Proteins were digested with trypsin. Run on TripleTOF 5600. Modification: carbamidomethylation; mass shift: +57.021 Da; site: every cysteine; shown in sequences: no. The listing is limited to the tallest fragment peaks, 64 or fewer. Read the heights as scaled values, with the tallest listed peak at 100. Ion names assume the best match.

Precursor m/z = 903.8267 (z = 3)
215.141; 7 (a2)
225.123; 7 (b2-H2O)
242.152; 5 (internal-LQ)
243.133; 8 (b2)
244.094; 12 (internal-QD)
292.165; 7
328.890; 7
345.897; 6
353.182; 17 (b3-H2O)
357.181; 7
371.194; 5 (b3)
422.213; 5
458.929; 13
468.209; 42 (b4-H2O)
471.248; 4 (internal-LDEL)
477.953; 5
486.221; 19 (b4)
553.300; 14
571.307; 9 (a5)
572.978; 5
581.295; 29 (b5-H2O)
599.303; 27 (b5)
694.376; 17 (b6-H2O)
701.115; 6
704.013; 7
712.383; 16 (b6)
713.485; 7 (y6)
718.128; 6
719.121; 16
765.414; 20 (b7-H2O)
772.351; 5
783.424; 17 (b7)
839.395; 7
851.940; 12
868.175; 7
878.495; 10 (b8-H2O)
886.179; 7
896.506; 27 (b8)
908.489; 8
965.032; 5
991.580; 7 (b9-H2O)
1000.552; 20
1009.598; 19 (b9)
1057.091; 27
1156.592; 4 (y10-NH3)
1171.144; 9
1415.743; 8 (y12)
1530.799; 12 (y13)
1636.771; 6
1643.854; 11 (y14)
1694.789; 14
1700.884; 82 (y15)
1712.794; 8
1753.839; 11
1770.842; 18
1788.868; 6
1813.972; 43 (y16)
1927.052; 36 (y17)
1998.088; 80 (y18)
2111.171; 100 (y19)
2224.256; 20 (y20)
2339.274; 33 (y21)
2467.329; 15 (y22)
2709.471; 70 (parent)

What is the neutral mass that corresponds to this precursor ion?
The expression (m/z − 1.00728) × 3 evaluates to 2708.458 Da.

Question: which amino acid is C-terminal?
R, that is, arginine.

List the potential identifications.
#1 ELQDIIAILGLDELSEEDRLVVAR	99%

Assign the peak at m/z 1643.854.
You are looking at y14 at m/z 1643.854, which corresponds to the last 14 residues (LDELSEEDRLVVAR), charge 1+.

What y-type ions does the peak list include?
y6, y12, y13, y14, y15, y16, y17, y18, y19, y20, y21 and y22.